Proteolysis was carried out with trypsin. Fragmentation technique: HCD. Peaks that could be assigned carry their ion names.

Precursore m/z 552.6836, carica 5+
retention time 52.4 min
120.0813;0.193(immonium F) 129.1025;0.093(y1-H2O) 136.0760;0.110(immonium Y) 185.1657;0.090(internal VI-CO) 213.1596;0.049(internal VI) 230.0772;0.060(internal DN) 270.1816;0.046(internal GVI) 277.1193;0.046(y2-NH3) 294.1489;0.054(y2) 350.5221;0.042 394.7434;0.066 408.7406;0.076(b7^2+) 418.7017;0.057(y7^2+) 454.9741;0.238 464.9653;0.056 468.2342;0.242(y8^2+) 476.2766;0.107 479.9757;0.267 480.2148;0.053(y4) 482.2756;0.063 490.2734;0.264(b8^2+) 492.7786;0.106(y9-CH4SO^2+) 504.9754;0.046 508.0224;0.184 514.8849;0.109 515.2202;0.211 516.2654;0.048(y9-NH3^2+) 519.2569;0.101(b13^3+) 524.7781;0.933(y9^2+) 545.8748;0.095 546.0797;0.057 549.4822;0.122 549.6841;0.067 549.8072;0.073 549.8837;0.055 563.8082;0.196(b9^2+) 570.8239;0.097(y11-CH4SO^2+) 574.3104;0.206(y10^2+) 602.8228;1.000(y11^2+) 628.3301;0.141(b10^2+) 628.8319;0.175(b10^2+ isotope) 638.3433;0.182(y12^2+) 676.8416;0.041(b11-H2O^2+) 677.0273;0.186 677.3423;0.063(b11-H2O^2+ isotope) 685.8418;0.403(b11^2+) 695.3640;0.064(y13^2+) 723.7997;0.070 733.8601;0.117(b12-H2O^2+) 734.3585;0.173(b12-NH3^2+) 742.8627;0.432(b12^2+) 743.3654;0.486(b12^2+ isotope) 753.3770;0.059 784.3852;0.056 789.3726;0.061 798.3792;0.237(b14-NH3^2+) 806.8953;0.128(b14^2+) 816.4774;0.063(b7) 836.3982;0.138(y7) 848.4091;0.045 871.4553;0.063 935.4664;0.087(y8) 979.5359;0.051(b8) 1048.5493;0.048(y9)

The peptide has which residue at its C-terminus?
Lysine (K)

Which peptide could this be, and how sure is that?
{"RKDGVFLYFEDNAGVIVNNKGEM[+15.9949]K": 0.99}

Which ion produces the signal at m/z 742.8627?
m/z 742.8627 = b12^2+; the first 12 residues (RKDGVFLYFEDN), charge 2+.

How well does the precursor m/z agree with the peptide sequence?
theoretical_mz=552.6822; error=+2.4 ppm.

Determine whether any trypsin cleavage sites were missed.
No cut occurred after R1, K2 and K20, so the count is 3.